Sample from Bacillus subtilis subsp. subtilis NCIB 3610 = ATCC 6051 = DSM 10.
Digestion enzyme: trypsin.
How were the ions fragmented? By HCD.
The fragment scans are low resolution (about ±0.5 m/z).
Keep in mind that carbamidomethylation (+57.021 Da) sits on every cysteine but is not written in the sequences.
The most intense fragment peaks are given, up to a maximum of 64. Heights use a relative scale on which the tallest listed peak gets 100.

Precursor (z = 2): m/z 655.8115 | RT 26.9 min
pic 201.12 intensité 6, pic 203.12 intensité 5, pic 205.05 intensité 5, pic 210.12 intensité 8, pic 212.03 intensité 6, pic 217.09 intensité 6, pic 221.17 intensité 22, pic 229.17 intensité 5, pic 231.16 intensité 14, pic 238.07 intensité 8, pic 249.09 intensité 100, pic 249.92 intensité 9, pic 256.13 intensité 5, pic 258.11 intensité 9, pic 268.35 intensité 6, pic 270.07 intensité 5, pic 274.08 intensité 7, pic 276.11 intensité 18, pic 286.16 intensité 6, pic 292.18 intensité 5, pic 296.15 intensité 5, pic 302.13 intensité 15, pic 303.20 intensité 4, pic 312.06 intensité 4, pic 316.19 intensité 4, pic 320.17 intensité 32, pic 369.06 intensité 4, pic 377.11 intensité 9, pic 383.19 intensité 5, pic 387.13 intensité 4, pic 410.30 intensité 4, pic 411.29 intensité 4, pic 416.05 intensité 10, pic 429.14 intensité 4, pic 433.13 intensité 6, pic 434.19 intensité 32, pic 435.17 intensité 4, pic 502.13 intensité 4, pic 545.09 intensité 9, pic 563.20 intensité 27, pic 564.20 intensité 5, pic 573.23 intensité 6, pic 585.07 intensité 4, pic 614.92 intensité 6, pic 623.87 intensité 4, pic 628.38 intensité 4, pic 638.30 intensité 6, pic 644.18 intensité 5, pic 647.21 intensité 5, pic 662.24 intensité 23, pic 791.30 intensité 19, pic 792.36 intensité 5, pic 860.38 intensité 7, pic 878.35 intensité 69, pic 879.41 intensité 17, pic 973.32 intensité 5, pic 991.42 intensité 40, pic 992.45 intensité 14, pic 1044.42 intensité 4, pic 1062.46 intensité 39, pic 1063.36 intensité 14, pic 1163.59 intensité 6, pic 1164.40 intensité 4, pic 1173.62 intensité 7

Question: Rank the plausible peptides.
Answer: {"M[Oxidation]TALSEVEGTEK": "confident"}

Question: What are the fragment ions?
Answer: 276.11 y2, 377.11 y3, 434.19 y4, 563.20 y5, 662.24 y6, 791.30 y7, 878.35 y8, 991.42 y9, 1062.46 y10, 1163.59 y11, 249.09 b2, 320.17 b3, 433.13 b4, 258.11 y2-H2O, 644.18 y6-H2O, 860.38 y8-H2O, 1044.42 y10-H2O, 231.16 b2-H2O, 302.13 b3-H2O, 502.13 b5-H2O, 221.17 a2, 292.18 a3, 435.17 y4 isotope, 564.20 y5 isotope, 792.36 y7 isotope, 879.41 y8 isotope, 992.45 y9 isotope, 1063.36 y10 isotope

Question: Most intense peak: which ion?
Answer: The peak at m/z 249.09 is b2: the first 2 residues (MT), charge 1+.

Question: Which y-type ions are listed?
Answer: y2, y3, y4, y5, y6, y7, y8, y9, y10 and y11.